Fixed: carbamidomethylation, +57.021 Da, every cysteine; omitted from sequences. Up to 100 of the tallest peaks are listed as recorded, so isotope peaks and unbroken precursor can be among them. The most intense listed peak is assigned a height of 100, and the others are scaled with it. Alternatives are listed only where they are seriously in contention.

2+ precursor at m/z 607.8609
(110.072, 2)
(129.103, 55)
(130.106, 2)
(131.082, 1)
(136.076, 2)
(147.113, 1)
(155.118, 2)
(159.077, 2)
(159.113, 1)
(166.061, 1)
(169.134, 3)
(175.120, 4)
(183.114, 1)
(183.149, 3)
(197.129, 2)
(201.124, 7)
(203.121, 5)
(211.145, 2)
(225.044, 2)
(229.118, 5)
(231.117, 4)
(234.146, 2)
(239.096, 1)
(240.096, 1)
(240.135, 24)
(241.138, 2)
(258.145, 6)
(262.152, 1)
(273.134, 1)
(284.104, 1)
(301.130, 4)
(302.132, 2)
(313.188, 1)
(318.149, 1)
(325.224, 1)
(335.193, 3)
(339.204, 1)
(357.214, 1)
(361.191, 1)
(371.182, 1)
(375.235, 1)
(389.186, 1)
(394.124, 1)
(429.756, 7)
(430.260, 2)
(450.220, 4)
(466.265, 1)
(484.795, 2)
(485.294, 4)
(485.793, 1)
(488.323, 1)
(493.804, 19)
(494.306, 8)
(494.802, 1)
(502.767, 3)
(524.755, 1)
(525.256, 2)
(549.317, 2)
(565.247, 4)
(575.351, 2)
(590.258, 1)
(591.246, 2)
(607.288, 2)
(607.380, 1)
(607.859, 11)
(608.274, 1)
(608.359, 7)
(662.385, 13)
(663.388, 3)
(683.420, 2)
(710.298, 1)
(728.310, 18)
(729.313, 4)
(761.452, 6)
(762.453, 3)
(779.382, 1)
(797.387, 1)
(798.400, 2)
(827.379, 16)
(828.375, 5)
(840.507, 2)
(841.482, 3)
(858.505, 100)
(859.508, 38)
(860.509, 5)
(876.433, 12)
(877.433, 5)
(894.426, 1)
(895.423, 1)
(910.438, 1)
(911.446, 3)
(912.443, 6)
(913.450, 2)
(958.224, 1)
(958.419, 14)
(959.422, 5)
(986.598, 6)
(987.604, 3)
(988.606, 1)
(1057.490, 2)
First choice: VEKPVSSILSR, probability 0.99
Error: +3.5 ppm; Explained intensity: 56%; Protein match: Ena/VASP-like protein (EVL, Q9UI08); Residues: 332-342; Stretches of unproven order: V1-E2
Marked peaks: 858.505 (y8), 859.508 (y8 M+1), 240.135 (int(EK-H2O)), 493.804 (y9^2+), 662.385 (y6), 607.859 (prec^2+), 494.306 (y9^2+ M+1), 201.124 (a2), 429.756 (y8^2+), 608.359 (prec^2+ M+1), 258.145 (int(EK)), 986.598 (y9), 761.452 (y7), 229.118 (b2), 860.509 (y8 M+2), 485.294 (y9-NH3^2+), 175.120 (y1), 169.134 (int(PV-CO)), 841.482 (y8-NH3), 663.388 (y6 M+1), 987.604 (y9 M+1), 762.453 (y7 M+1), 575.351 (y5), 484.795 (y9-H2O^2+), 241.138 (int(EK-H2O) M+1), 430.260 (y8^2+ M+1), 197.129 (int(PV)), 549.317 (y10-H2O^2+), 357.214 (b3), 375.235 (y3), 262.152 (y2), 485.793 (y9-NH3^2+ M+1), 488.323 (y4), 339.204 (b3-H2O), 325.224 (int(KPV)), 988.606 (y9 M+2)

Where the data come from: The sample was obtained from Homo sapiens. Fragmentation | HCD.